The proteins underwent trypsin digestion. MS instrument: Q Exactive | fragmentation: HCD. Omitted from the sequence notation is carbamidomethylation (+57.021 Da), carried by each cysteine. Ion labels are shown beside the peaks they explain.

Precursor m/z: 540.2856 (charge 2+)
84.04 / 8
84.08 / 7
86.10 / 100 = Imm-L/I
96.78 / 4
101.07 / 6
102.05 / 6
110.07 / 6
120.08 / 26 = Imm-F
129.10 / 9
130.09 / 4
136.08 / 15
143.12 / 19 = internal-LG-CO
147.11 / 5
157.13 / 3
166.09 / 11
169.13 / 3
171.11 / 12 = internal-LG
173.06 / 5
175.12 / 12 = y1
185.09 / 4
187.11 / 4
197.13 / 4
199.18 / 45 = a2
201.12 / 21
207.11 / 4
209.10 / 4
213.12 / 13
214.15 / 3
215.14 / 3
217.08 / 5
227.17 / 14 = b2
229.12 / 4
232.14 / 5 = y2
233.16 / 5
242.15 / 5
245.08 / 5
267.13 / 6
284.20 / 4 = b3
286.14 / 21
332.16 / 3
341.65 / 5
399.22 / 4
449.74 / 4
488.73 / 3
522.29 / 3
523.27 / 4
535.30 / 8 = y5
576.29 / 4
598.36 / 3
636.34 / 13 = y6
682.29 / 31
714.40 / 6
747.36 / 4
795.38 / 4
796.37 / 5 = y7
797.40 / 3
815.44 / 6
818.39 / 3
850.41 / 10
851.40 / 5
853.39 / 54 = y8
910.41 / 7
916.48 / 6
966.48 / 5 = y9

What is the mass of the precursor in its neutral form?
Using (m/z − 1.00728) × 2, the mass is 1078.557 Da.

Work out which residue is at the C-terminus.
Residue: arginine (R).

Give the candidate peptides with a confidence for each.
LLGCTGFVGR
Confidence in the match: high

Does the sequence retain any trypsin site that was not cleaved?
Missed cleavages: none.

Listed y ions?
y1, y2, y5, y6, y7, y8 and y9.